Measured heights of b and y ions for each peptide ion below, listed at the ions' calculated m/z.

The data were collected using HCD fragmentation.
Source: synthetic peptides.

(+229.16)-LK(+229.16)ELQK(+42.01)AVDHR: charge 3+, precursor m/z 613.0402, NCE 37
175.119		0.210 (y1)
312.178		1.000 (y2)
343.254		0.030 (b1)
350.760		0.020 (b2++)
415.281		0.130 (b3++)
427.205		0.010 (y3)
471.823		0.060 (b4++)
526.273		0.010 (y4)
535.852		0.110 (b5++)
597.310		0.030 (y5)
620.905		0.240 (b6++)
656.424		0.180 (b7++)
700.512		0.010 (b2)
705.958		0.060 (b8++)
747.933		0.020 (y10++)
763.471		0.490 (b9++)
767.416		0.020 (y6)
829.555		0.020 (b3)
832.001		0.030 (b10++)
895.474		0.020 (y7)
942.639		0.020 (b4)
1070.697		0.020 (b5)

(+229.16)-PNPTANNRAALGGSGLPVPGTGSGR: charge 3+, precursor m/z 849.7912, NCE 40
175.119		0.640 (y1)
232.140		0.050 (y2)
316.162		0.140 (y7++)
376.194		0.150 (y4)
441.266		0.540 (b2)
477.242		0.070 (y5)
534.263		0.080 (y6)
547.799		0.100 (b8++)
583.317		0.090 (b9++)
618.836		0.080 (b10++)
631.316		1.000 (y7)
639.366		0.140 (b4)
675.378		0.070 (b11++)
710.403		0.260 (b5)
730.384		0.100 (y8)
775.915		0.090 (b14++)
804.426		0.650 (b15++)
824.446		0.160 (b6)
827.437		0.920 (y9)
860.968		0.470 (b16++)
909.495		0.210 (b17++)
938.489		0.170 (b7)
940.521		0.120 (y10)
955.004		0.100 (y21++)
959.029		0.220 (b18++)
997.543		0.150 (y11)
1005.527		0.120 (y22++)
1054.054		0.320 (y23++)
1084.575		0.140 (y12)
1111.075		0.120 (y24++)
1141.596		0.180 (y13)
1187.127		0.300 (b24++)
1198.617		0.430 (y14)
1311.702		0.160 (y15)
1382.739		0.130 (y16)
1453.776		0.150 (y17)

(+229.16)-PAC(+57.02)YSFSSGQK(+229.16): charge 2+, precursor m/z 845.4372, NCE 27
376.276		1.000 (y1)
398.260		0.990 (b2)
504.334		0.230 (y2)
558.291		0.890 (b3)
561.356		0.550 (y3)
648.388		0.560 (y4)
721.354		0.740 (b4)
735.420		0.820 (y5)
808.386		0.650 (b5)
882.488		0.520 (y6)
955.455		0.430 (b6)
969.520		0.830 (y7)
1042.487		0.250 (b7)
1129.519		0.190 (b8)
1132.584		0.430 (y8)
1186.540		0.150 (b9)
1292.614		0.400 (y9)
1314.599		0.330 (b10)
1363.651		0.200 (y10)

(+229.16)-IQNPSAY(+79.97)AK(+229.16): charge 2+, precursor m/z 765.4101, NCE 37
343.254		1.000 (b1)
376.276		0.520 (y1)
381.193		0.010 (y4++)
447.313		0.280 (y2)
471.313		0.840 (b2)
473.236		0.130 (y6++)
585.356		0.940 (b3)
682.409		0.050 (b4)
690.343		0.170 (y3)
761.380		0.160 (y4)
769.441		0.090 (b5)
840.478		0.110 (b6)
848.412		0.140 (y5)
945.464		0.540 (y6)
1059.507		0.080 (y7)
1083.507		0.050 (b7)
1154.544		0.050 (b8)

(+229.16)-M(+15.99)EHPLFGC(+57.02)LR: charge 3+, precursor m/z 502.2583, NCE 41
175.119		0.370 (y1)
288.203		0.090 (y2)
322.157		0.080 (b3++)
370.684		0.020 (b4++)
377.206		0.080 (b1)
431.734		0.020 (y7++)
448.234		0.040 (y3)
505.255		0.340 (y4)
506.248		0.270 (b2)
643.307		0.220 (b3)
652.324		1.000 (y5)
765.408		0.480 (y6)
862.460		0.310 (y7)

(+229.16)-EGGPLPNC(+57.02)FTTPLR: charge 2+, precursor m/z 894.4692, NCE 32
175.119		0.047 (y1)
288.203		0.001 (y2)
359.213		0.075 (b1)
385.256		0.033 (y3)
416.234		0.033 (b2)
473.256		0.059 (b3)
486.303		0.015 (y4)
553.277		0.007 (y9++)
570.308		0.023 (b4)
587.351		0.011 (y5)
683.393		0.137 (b5)
734.420		0.011 (y6)
780.445		0.003 (b6)
894.450		1.000 (y7)
1008.493		0.007 (y8)
1054.519		0.012 (b8)
1105.546		0.086 (y9)
1201.587		0.011 (b9)
1218.630		0.005 (y10)
1302.635		0.011 (b10)
1315.683		0.025 (y11)
1372.704		0.016 (y12)
1403.683		0.014 (b11)
1429.726		0.049 (y13)
1613.819		0.012 (b13)

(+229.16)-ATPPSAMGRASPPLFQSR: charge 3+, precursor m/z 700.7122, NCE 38
175.119		0.640 (y1)
262.151		0.110 (y2)
301.207		0.630 (b1)
390.210		0.100 (y3)
402.255		0.930 (b2)
422.737		0.310 (y7++)
537.278		0.100 (y4)
549.800		0.310 (b9++)
585.319		0.090 (b10++)
628.835		0.440 (b11++)
650.362		0.100 (y5)
683.393		0.250 (b5)
747.415		0.290 (y6)
754.430		0.330 (b6)
782.429		0.610 (b14++)
801.414		0.190 (y15++)
844.468		0.600 (y7)
849.941		1.000 (y16++)
855.964		0.260 (b15++)
900.465		0.390 (y17++)
919.993		0.140 (b16++)
931.500		0.330 (y8)
963.509		0.310 (b17++)
1002.537		0.400 (y9)

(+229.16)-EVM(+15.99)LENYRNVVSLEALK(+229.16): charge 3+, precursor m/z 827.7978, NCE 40
359.213		0.790 (b1)
376.276		1.000 (y1)
458.281		0.360 (b2)
489.360		0.330 (y2)
560.397		0.470 (y3)
605.317		0.140 (b3)
679.422		0.040 (y10++)
689.440		0.280 (y4)
697.850		0.020 (b9++)
718.401		0.070 (b4)
760.954		0.050 (y11++)
802.524		0.160 (y5)
817.975		0.190 (y12++)
847.443		0.100 (b5)
882.496		0.090 (y13++)
889.556		0.430 (y6)
939.038		0.110 (y14++)
961.486		0.150 (b6)
988.624		0.230 (y7)
1053.559		0.030 (b16++)
1087.692		0.090 (y8)
1201.735		0.140 (y9)

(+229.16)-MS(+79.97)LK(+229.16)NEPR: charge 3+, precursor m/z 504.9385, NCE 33
175.119		0.090 (y1)
272.172		1.000 (y2)
361.211		0.030 (b1)
401.214		0.020 (y3)
436.761		0.030 (y5++)
493.303		0.190 (y6++)
499.779		0.050 (b4++)
515.257		0.030 (y4)
528.209		0.020 (b2)
556.801		0.060 (b5++)
621.322		0.390 (b6++)
669.848		0.020 (b7++)

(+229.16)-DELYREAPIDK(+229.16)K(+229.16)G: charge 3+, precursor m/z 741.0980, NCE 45
345.197		0.790 (b1)
395.781		0.300 (y3++)
433.297		0.300 (y2)
453.295		0.050 (y4++)
453.748		0.180 (b5++)
474.240		1.000 (b2)
518.269		0.080 (b6++)
558.363		0.110 (y6++)
587.324		0.740 (b3)
602.314		0.050 (b8++)
658.403		0.060 (y8++)
716.370		0.200 (b10++)
750.387		0.310 (b4)
790.555		0.360 (y3)
874.527		0.060 (y11++)
905.582		0.100 (y4)
906.488		0.070 (b5)
1035.531		0.080 (b6)
1115.719		0.120 (y6)
1431.732		0.300 (b10)